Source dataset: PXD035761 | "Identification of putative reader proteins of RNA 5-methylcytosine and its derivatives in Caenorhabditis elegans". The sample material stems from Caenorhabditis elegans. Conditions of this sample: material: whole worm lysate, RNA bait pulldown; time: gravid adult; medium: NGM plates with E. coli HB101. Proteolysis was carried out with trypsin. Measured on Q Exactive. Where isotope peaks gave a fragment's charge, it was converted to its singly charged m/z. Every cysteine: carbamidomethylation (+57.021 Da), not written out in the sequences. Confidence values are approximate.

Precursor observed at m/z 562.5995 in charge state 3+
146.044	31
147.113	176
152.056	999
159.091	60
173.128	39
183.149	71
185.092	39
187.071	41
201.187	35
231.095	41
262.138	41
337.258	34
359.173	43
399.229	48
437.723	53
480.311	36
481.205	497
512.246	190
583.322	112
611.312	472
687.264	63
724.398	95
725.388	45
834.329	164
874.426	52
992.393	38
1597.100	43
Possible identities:
1. ERPEVIQFYM(+15.99)DDK 99%
Modifications: oxidation on M10
Elemental formula: C74H112N18O25S
Error: -0.0 ppm
Matched intensity: 37%
Cleavages seen: 7 of 12
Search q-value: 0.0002
Taxon: Caenorhabditis elegans
Neutral mass: 1684.777 Da
Annotated peaks: y1 147.113; y2 262.138; b4 512.246; a5 583.322; b5 611.312; y5 687.264; b6 724.398; y6 834.329